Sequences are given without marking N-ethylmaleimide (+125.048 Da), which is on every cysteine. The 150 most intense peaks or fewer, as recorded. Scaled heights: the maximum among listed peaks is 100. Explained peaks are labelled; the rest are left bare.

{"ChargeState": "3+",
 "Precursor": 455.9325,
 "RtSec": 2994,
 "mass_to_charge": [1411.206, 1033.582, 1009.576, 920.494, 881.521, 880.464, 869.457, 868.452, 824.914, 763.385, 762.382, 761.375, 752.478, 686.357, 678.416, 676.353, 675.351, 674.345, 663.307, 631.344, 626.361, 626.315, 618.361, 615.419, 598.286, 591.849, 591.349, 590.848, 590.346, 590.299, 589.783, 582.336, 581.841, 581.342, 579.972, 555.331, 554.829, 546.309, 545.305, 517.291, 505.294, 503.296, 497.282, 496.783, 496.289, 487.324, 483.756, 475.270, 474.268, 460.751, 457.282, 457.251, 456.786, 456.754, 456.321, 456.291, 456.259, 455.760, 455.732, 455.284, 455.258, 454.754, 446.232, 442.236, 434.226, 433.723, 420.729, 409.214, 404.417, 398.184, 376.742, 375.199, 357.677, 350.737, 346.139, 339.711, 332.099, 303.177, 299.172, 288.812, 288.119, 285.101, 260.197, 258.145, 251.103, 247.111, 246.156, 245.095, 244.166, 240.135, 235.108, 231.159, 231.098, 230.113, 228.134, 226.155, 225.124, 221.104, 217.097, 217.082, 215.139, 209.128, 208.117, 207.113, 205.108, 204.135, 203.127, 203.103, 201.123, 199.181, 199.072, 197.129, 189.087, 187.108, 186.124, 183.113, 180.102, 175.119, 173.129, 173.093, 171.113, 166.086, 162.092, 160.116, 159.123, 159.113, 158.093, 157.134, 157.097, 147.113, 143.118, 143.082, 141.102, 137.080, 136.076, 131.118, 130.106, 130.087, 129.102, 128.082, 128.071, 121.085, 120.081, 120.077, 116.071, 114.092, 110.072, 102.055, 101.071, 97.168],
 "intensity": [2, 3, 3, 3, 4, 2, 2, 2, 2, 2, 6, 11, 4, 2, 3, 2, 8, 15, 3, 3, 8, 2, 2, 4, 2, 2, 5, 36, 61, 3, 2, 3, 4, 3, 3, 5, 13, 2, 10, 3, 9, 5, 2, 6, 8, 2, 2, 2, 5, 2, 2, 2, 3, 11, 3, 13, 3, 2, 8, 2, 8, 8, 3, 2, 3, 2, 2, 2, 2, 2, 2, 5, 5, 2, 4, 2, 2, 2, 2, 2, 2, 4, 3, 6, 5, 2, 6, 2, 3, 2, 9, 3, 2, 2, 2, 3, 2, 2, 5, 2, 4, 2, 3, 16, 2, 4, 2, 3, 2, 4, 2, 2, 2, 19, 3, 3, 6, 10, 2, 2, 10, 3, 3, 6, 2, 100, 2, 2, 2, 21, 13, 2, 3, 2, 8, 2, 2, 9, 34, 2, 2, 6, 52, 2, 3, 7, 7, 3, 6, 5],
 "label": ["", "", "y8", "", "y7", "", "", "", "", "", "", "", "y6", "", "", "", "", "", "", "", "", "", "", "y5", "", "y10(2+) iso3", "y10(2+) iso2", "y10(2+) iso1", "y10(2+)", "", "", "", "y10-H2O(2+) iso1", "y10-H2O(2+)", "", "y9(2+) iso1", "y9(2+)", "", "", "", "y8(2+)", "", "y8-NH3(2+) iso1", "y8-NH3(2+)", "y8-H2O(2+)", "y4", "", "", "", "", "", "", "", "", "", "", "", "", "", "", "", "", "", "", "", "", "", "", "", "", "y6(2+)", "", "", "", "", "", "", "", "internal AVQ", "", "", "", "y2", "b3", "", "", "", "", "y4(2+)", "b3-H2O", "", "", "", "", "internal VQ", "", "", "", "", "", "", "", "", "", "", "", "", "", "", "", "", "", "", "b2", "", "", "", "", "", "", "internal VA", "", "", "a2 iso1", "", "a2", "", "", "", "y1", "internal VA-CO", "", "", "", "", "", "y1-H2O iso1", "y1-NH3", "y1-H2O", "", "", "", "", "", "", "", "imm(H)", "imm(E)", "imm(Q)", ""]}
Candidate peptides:
#1 SVAVQEHKNLLK: 0.99
Molecular formula: C60H104N18O18
Monoisotopic mass: 1364.7776 Da
Matched intensity: 48%
Protein match: Protein unc-13 homolog 4B (stac, Q9VBY8)
Precursor neutral mass: 1364.776 Da
Residues whose order the peaks leave open: S1-V2, N9-L10
Probable co-eluting peptide: FSEAVEAR/2 at m/z 454.73, with y1 175.119, b2 235.108, y2 246.156, y3 375.199, y4 474.268, y5 545.305, y6 674.345, y7 761.375

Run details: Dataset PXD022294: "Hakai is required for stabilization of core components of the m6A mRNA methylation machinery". The biological source of the sample is Drosophila melanogaster. Recorded for this sample: strain: S2R+; material: cells; genotype: control knockdown (lacZ dsRNA). Proteins were proteolysed with trypsin. Fragmentation: HCD; instrument: Q Exactive Plus.